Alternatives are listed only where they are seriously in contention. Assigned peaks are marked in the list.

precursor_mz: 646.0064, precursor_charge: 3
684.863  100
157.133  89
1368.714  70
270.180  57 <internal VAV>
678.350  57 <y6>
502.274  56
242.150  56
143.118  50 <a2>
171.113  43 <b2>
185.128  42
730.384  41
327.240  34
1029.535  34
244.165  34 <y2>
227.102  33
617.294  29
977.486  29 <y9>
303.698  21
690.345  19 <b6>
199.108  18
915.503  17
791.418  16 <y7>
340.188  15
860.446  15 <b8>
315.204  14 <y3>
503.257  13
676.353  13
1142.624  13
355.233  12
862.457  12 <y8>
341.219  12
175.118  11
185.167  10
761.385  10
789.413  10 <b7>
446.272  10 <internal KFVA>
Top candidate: VADEKFVAVDALSFEAPK (99%)
PTMs: none
Error: -0.8 ppm
Share of listed intensity explained: 33%
Bonds covered: 10 of 17
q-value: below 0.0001
Protein match: Large ribosomal subunit protein uL4 (rplD, A0AAX1K1J5)
Position in protein: 118-135
Precursor neutral mass: 1934.997 Da
Probable second peptide in the scan: AIGLVIPELNGKLDGAAQR/3 at m/z 645.70, with 175.12: y1 | 185.13: b2 | 242.15: b3 | 355.23: b4 | 502.27: y5 | 730.38: y7 | 915.50: y9 | 1029.54: y10 | 1142.62: y11 | 1368.71: y13

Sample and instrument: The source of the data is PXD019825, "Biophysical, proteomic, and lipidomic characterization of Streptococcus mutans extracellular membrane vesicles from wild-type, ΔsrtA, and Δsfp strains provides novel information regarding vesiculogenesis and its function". organism=Streptococcus mutans serotype C. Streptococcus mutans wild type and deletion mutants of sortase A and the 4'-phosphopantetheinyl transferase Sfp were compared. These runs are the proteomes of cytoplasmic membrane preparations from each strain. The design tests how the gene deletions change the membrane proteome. Recorded for this sample: material: cytoplasmic membrane; medium: Terleckyj defined medium; genotype: sfp deletion. The enzyme used for digestion was trypsin. MS instrument: Q Exactive HF.